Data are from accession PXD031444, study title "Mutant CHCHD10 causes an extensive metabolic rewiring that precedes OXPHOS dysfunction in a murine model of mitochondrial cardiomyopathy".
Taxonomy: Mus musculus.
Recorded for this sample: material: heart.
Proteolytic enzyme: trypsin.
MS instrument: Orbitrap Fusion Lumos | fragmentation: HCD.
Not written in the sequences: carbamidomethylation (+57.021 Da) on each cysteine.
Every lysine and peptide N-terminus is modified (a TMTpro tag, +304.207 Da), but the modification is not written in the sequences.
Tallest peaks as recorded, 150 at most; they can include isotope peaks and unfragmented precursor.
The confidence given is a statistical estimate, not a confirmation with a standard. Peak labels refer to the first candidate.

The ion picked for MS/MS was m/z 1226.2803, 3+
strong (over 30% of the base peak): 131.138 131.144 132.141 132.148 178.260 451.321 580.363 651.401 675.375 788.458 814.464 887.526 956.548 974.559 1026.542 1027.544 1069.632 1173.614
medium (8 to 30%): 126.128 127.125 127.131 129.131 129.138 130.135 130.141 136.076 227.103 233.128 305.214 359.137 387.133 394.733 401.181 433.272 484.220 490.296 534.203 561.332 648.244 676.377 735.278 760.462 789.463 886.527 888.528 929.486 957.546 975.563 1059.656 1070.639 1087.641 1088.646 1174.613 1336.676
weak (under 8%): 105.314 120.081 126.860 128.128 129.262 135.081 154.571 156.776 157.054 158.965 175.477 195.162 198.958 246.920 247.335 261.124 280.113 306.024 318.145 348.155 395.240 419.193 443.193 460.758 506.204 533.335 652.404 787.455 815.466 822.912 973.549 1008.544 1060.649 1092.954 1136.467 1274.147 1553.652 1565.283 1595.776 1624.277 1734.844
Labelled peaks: 120.081 Imm-F | 126.128 tag reporter | 127.125 tag reporter | 127.131 tag reporter | 128.128 tag reporter | 129.131 tag reporter | 129.138 tag reporter | 130.135 tag reporter | 130.141 tag reporter | 131.138 tag reporter | 131.144 tag reporter | 132.141 tag reporter | 132.148 tag reporter | 136.076 Imm-Y | 227.103 internal PE | 233.128 internal PY-CO | 261.124 internal PY | 305.214 tag ion | 318.145 internal PYG | 348.155 internal SPY | 387.133 internal PEC | 419.193 internal PYGT | 433.272 b1 | 451.321 y1 | 490.296 b2 | 533.335 a3 | 534.203 internal PECF | 561.332 b3 | 580.363 y2 | 648.244 internal PECFN | 651.401 y3 | 652.404 y3 M+1 | 675.375 b4 | 676.377 b4 M+1 | 735.278 internal PECFNS | 760.462 a5 | 788.458 b5 | 789.463 b5 M+1 | 814.464 y4 | 815.466 y4 M+1 | 887.526 b6 | 888.528 b6 M+1 | 929.486 y5 | 956.548 b7-H2O | 957.546 b7-H2O M+1 | 974.559 b7 | 975.563 b7 M+1 | 1026.542 y6 | 1027.544 y6 M+1 | 1069.632 b8-H2O | 1070.639 b8-H2O M+1 | 1087.641 b8 | 1088.646 b8 M+1 | 1173.614 y7 | 1174.613 y7 M+1 | 1336.676 y8 | 1595.776 y11
Rank 1: QGANIVSLPECFNSPYGTTYFPDYAEK
Assignment confidence: confident
Molecular formula: C155[13C]14H248N34[15N]4O51S | Calculated mass: 3675.8052 Da | Precursor mass error: +3.8 ppm | Explained intensity: 82% | Cleavages seen: 17 of 26 | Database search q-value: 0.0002 | Protein match: Omega-amidase NIT2 (Nit2, Q9JHW2) | Species: Mus musculus | Measured neutral mass: 3675.819 Da | Order not shown by the fragments: P9-Y16, G17-T19